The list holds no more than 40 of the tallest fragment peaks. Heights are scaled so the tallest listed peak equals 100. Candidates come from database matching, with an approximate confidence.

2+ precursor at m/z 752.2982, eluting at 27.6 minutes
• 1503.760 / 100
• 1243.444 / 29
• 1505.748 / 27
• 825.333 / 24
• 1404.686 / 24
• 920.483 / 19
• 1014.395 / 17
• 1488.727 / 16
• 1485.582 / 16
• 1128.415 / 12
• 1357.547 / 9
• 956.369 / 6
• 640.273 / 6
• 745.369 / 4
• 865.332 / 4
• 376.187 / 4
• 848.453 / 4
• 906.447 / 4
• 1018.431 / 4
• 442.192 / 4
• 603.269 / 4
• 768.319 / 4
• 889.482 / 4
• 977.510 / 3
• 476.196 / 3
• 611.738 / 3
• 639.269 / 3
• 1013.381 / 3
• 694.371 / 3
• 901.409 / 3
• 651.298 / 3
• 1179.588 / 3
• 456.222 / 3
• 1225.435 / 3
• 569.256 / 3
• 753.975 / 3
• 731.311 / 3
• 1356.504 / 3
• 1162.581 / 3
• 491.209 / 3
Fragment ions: b3 at 376.187 | b4 at 491.209 | y5 at 639.269 | y7 at 825.333 | b8 at 865.332 | y8 at 956.369 | y9 at 1013.381 | y10 at 1128.415 | y11-H2O at 1225.435 | y11 at 1243.444
ID: FLDDGMGEYDDAR (very strong, 99%)
Elemental formula: C63H90N16O25S; Monoisotopic mass: 1502.5984 Da; Precursor error: -11.0 ppm; Matched intensity: 23%; Backbone bonds with an ion: 6 of 12; Protein's organism: Periconia digitata; Neutral mass: 1502.582 Da; Order not fixed by the main ion series: F1-L2, G7-E8, Y9-R13
Probable co-eluting peptide: VPQMAESITEGTLK (2+, m/z 752.38): b4 at 456.222 | y9 at 977.510 | y11 at 1179.588 | y13 at 1404.686

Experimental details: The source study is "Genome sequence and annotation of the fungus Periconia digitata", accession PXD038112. The origin of the sample is Periconia digitata. Recorded for this sample: strain: Y3 (CNCM I-4278); material: mycelium. Enzyme: trypsin. MS used: timsTOF Pro.